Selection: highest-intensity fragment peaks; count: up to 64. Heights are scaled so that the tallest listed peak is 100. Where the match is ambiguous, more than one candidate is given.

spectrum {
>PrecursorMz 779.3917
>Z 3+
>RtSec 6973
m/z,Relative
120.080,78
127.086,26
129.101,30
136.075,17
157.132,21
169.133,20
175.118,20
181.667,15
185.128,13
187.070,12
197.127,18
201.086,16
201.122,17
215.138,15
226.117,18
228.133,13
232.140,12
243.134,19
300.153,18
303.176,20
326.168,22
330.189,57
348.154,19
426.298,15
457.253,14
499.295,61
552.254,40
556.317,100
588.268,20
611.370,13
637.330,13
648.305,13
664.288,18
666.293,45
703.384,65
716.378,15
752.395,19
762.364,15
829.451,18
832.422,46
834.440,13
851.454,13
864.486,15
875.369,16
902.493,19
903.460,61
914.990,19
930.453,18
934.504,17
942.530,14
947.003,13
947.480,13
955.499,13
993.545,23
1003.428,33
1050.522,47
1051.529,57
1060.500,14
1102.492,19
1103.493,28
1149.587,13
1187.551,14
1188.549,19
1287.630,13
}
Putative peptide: ALPVEFDSAEQVFAEFGPVAGR, probability 99%
Calculated mass: 2335.1485 Da
Matched intensity: 46%
Cleavages seen: 12 of 21
Species: Mycobacterium tuberculosis
Measured neutral mass: 2335.153 Da
Explained peaks:
imm(F)	120.080
a2	157.132
y1	175.118
b2	185.128
internal VAG	228.133
y2	232.140
y3	303.176
internal PVE	326.168
internal FAE	348.154
y5	499.295
y6	556.317
y7	703.384
y8	832.422
y9	903.460
b9	930.453
y10	1050.522
y10 M+1	1051.529
y11	1149.587
b11	1187.551
b11 M+1	1188.549

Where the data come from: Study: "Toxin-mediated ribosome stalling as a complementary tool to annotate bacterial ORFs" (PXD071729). The sample was taken from Mycobacterium tuberculosis H37Rv. The digest was prepared with trypsin. Mass spectrometer used: Orbitrap Eclipse.